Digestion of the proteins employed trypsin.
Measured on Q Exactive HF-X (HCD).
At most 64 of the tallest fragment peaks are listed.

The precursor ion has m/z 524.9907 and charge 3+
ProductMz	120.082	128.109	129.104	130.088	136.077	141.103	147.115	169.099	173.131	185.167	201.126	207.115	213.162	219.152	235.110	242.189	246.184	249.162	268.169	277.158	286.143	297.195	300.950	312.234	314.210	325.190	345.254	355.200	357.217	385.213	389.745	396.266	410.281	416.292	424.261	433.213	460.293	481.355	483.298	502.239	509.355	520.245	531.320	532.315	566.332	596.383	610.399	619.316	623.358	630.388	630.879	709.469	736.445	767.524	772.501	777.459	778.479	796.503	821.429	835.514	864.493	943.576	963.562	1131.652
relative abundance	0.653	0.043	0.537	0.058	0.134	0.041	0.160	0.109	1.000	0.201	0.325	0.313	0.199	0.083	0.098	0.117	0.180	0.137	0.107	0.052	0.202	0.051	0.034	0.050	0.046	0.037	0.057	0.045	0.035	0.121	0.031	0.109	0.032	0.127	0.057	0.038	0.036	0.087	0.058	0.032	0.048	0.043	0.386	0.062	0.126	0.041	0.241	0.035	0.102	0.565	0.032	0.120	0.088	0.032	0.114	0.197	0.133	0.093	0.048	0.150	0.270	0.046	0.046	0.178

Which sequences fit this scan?
SIIKPAVSFVDAVVK (99%)

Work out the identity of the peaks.
120.08 [imm F] | 129.10 [y(1)-H2O] | 130.09 [y(1)-NH3] | 141.10 [int. PA-CO] | 147.12 [y(1)] | 169.10 [int. PA] | 173.13 [y(3)++] | 201.13 [b(2)] | 207.12 [int. SF-CO] | 235.11 [int. SF] | 242.19 [int. IK] | 246.18 [y(2)] | 268.17 [int. PAV] | 286.14 [int. VDA] | 297.20 [int. KPA] | 314.21 [b(3)] | 345.25 [y(3)] | 355.20 [int. PAVS] | 385.21 [int. VDAV] | 389.75 [b(8)-H2O++] | 396.27 [int. KPAV] | 410.28 [int. IKPA] | 416.29 [y(4)] | 433.21 [int. FVDA] | 531.32 [y(5)] | 566.33 [y(11)++] | 610.40 [b(6)] | 630.39 [y(6)] | 709.47 [b(7)] | 777.46 [y(7)] | 796.50 [b(8)] | 864.49 [y(8)] | 943.58 [b(9)] | 963.56 [y(9)] | 1131.65 [y(11)]

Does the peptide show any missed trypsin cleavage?
Zero.

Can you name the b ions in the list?
b2, b3, b6, b7, b8 and b9.